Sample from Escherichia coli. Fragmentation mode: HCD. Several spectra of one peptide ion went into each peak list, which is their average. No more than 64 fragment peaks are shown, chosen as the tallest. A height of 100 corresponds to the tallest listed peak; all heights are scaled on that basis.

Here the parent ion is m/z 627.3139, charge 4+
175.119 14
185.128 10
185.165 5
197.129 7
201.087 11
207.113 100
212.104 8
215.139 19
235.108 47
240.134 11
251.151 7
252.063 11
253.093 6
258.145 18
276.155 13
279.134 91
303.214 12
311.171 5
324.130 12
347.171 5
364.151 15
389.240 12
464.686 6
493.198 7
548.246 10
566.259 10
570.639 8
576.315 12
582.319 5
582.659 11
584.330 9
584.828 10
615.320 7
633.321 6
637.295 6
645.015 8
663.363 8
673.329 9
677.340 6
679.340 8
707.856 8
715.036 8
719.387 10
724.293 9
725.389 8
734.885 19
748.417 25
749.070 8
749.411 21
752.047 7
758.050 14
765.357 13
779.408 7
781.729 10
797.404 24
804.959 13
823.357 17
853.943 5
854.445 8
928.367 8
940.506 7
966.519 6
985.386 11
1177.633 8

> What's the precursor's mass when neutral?
2505.226 Da, where the mass equals 4 times (m/z − 1.00728).

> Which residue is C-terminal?
Lysine, written K.

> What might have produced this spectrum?
YAEIADHLGLSAPGDRT[Phospho]AAKIEK
ID confidence: 95%

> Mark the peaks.
- int(IA), 185.128
- int(AE), 201.087
- a2, 207.113
- b2, 235.108
- int(HL), 251.151
- int(DH), 253.093
- y2-H2O, 258.145
- y2, 276.155
- int(ADH), 324.130
- b3, 364.151
- y3, 389.240
- y11-H3PO4(2+), 584.330
- y11-H3PO4(2+) isotope, 584.828
- y17(3+), 615.320
- y11(2+), 633.321
- y13-H3PO4(2+), 663.363
- y19(3+), 677.340
- y20(3+), 715.036
- y15-H3PO4(2+), 748.417
- y21(3+), 758.050
- y22(3+), 781.729
- y15(2+), 797.404
- y16-H3PO4(2+), 804.959
- y16(2+), 853.943
- y16(2+) isotope, 854.445
- y19-H3PO4(2+), 966.519

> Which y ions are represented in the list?
y2, y3, y11, y15, y16, y17, y19, y20, y21 and y22.

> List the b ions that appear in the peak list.
b2 and b3.

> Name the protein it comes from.
Bifunctional aldehyde-alcohol dehydrogenase AdhE (adhE, P0A9Q7), residues 775 to 797.

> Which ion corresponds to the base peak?
That peak, m/z 207.113, is a2: the first 2 residues (YA), charge 1+, minus CO.